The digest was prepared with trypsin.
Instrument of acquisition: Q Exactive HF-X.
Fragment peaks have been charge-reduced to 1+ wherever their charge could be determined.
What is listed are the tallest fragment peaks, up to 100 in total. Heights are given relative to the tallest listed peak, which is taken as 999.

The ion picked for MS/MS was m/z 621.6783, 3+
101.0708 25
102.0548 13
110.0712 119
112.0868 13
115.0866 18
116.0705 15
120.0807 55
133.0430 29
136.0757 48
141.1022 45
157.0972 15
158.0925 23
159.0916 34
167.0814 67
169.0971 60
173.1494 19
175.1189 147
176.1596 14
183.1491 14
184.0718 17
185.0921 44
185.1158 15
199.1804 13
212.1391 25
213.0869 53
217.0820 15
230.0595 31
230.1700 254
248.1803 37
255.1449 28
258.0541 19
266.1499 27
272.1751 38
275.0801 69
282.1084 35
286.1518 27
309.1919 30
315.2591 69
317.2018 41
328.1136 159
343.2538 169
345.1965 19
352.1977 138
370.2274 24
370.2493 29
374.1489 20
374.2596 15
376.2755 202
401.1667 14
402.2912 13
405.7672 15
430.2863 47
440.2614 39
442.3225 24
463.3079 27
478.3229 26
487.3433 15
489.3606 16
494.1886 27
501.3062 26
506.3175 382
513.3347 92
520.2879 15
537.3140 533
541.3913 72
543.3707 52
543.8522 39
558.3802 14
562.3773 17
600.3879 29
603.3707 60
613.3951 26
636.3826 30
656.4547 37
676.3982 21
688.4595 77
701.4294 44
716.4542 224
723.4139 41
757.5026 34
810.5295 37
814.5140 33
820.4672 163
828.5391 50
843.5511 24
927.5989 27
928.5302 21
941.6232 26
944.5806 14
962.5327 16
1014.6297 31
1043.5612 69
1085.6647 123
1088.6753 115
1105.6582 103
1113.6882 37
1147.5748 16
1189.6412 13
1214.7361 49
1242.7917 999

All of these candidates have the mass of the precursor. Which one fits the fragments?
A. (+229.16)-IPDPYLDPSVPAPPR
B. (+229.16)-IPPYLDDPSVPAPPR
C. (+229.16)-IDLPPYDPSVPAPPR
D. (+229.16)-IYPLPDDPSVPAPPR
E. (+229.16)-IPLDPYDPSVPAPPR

D; (+229.16)-IYPLPDDPSVPAPPR. b and y ions matched: 11 for A, 11 for B, 11 for C, 15 for D and 11 for E.

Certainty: 99%
Marked peaks: 175.1189 [y1], 272.1751 [y2], 185.1158 [y3^2], 440.2614 [y4], 537.3140 [y5], 636.3826 [y6], 723.4139 [y7], 820.4672 [y8], 1147.5748 [y11], 343.2538 [b1], 506.3175 [b2], 603.3707 [b3], 716.4542 [b4], 928.5302 [b6], 1043.5612 [b7], 158.0925 [y1-NH3], 255.1449 [y2-NH3], 352.1977 [y3-NH3], 520.2879 [y5-NH3], 315.2591 [a1], 478.3229 [a2], 688.4595 [a4], 266.1499 [int PAP], 328.1136 [int PDD], 112.0868 [imm R-NH3], 136.0757 [imm Y], 230.1700 [intact tag]